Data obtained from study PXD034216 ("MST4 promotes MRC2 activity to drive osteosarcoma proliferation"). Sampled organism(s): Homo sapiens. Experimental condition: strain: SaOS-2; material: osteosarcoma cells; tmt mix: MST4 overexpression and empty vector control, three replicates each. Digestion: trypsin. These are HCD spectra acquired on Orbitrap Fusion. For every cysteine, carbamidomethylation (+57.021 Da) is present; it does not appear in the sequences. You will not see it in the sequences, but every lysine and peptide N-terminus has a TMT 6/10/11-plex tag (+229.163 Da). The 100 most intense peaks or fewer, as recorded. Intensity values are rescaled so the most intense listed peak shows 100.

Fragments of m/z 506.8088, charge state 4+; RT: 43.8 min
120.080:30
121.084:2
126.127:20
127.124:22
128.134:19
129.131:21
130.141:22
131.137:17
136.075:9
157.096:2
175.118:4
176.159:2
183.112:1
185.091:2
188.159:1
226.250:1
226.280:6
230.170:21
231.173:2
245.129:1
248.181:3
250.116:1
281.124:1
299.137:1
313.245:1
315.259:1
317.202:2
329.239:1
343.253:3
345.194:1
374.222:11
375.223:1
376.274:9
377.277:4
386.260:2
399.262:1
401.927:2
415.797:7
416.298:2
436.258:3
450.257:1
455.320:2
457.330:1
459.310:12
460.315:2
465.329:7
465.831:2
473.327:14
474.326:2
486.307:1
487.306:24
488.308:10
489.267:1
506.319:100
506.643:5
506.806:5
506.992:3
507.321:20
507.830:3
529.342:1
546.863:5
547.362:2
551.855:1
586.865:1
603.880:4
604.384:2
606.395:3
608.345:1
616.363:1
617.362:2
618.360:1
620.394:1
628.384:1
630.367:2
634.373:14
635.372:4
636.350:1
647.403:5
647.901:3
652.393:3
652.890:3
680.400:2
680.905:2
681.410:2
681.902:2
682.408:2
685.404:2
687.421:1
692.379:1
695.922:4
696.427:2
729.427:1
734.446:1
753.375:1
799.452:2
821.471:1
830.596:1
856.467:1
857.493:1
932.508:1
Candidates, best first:
#1 SGIFPSNYVKPK: near certain, 99%
Modifications: only the fixed ones
Chemical formula: C87[13C]12H157N18[15N]3O23
Calculated mass: 2023.2075 Da
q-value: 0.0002
Protein match: Intersectin-2 (ITSN2, Q9NZM3)
Fragment assignments:
376.274 y1
473.327 y2
830.596 y3
415.797 y3++
465.329 y4++
546.863 y5++
603.880 y6++
647.403 y7++
695.922 y8++
317.202 b1
374.222 b2
487.306 b3
634.373 b4
932.508 b7
455.320 y2-H2O
687.421 y8-NH3++
616.363 b4-H2O
459.310 a3
506.806 parent++++
157.096 int PS-CO
185.091 int PS
245.129 int FP
457.330 int VK
620.394 int YVK
120.080 immonium F
136.075 immonium Y
230.170 intact tag
126.127 tag reporter
127.124 tag reporter
128.134 tag reporter
129.131 tag reporter
130.141 tag reporter
131.137 tag reporter
121.084 immonium F 13C
231.173 intact tag 13C
375.223 b2 13C
377.277 y1 13C
416.298 y3++ 13C
460.315 a3 13C
465.831 y4++ 13C
474.326 y2 13C
488.308 b3 13C
547.362 y5++ 13C
604.384 y6++ 13C
635.372 b4 13C
647.901 y7++ 13C
696.427 y8++ 13C